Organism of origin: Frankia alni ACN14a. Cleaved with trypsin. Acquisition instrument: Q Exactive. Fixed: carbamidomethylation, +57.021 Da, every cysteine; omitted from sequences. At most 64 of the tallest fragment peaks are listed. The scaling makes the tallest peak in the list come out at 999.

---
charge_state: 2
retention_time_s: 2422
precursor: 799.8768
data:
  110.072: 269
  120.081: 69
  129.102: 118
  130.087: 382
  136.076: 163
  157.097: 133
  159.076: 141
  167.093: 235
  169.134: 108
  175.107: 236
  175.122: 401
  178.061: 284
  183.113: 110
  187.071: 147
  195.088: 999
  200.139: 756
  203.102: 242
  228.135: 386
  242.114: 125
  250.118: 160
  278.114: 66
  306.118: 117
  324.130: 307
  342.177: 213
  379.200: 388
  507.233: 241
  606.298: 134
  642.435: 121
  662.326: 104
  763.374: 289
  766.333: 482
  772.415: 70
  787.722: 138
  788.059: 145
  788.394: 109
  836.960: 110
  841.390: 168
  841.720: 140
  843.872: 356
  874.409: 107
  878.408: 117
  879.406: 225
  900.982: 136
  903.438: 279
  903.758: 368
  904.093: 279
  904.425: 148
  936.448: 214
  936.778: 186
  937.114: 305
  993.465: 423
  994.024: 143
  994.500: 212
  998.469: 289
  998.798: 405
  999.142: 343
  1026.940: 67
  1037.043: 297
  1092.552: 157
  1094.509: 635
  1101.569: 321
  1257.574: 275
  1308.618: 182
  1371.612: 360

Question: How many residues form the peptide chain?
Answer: It contains 13 residues.

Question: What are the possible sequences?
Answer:
- NINYTNICVTACR - 99%

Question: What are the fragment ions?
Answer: y1 +R at 175.12; y4 +TAC at 507.23; y6 +CV at 766.33; y7 +I at 879.41; y9 +TN at 1094.51; y10 +Y at 1257.57; y11 +N at 1371.61; b2 +NI at 228.14; b3 +N at 342.18; b5 +YT at 606.30; a2 at 200.14; immonium Y at 136.08

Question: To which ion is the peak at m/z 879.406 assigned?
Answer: The ion y7 accounts for m/z 879.406: the last 7 residues (ICVTACR), charge 1+.

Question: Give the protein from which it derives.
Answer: Cyclic dehypoxanthine futalosine synthase (mqnC, Q0RRX5), residues 64 to 76.

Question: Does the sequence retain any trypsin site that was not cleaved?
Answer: It has none.